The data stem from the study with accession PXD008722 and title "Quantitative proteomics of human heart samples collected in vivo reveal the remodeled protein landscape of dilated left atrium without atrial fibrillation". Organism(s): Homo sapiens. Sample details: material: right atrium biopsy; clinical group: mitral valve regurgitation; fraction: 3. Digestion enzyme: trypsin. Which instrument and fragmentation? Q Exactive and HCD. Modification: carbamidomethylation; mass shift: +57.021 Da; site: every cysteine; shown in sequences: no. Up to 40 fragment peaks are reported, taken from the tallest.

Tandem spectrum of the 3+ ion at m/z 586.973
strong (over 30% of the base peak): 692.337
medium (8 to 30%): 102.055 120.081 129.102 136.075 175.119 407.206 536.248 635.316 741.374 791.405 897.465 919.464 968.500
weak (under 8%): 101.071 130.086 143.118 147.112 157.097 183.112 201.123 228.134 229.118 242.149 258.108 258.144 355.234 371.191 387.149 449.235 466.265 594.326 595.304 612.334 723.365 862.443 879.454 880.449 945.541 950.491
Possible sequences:
1. QLLQEEVGAVGVETMR (0.99)
Molecular formula: C74H127N21O26S | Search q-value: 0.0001 | Protein: Probable D-lactate dehydrogenase, mitochondrial (LDHD, Q86WU2) | Organism: Homo sapiens | Residues the ladder does not order: Q1-L2, Q4-E5, T14-M15
Matched peaks:
- y1, 175.119
- y3, 407.206
- y4, 536.248
- y5, 635.316
- y6, 692.337
- y7, 791.405
- y8, 862.443
- y9, 919.464
- b2, 242.149
- b3, 355.234
- b5, 612.334
- b6, 741.374
- b8, 897.465
- b9, 968.500
- b4-NH3, 466.265
- b5-H2O, 594.326
- b5-NH3, 595.304
- b6-H2O, 723.365
- b8-H2O, 879.454
- b9-H2O, 950.491
- a1, 101.071
- internal-VG-CO, 129.102
- internal-VG, 157.097
- internal-EV-CO, 201.123
- internal-VGA, 228.134
- internal-EV, 229.118
- internal-QE, 258.108
- internal-LQE, 371.191
- internal-QEE, 387.149
- immonium E, 102.055